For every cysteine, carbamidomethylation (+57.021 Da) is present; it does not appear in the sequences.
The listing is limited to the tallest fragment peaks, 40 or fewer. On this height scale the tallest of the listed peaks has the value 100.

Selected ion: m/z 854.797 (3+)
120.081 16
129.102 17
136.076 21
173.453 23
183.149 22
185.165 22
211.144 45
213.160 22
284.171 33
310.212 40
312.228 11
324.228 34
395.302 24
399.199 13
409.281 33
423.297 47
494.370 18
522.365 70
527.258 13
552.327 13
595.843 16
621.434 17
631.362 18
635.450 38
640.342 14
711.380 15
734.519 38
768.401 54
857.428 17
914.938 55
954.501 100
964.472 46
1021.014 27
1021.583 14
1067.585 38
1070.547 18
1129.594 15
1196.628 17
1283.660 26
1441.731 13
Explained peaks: y2 284.171, y3 399.199, y4 527.258, y5 640.342, y6 711.380, y7 768.401, y9 954.501, y10 1067.585, y11 1196.628, y12 1283.660, y14 1441.731, y18^2 857.428, y19^2 914.938, y20^2 964.472, y21^2 1021.014, y22^2 1070.547, b2 211.144, b3 324.228, b4 423.297, b5 522.365, b6 635.450, b7 734.519, y1-H2O 129.102, a2 183.149, a4 395.302, a5 494.370, int. LV-CO 185.165, int. LV 213.160, int. PLV 310.212, int. LVV 312.228, int. PLVV 409.281, int. PLVVLV 621.434
ID: LPLVVLVN[Deamidated]GGSASASEIVSGALQDHK, confident
PTMs: deamidation on N8; Formula: C112H188N30O38; Calculated monoisotopic mass: 2561.3701 Da; Neutral mass: 2561.369 Da; Residues whose order the peaks leave open: L1-P2, G9-A12, S13-A14, V18-S19, H25-K26

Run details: Species listed for the study: Sulfurospirillum multivorans and Sulfurospirillum cavolei NBRC 109482. Conditions of this sample: material: cells; extract: crude extract, short SDS gel cleanup. The peptides result from digestion with trypsin. The measurements used Orbitrap Fusion as the mass spectrometer and HCD for fragmentation.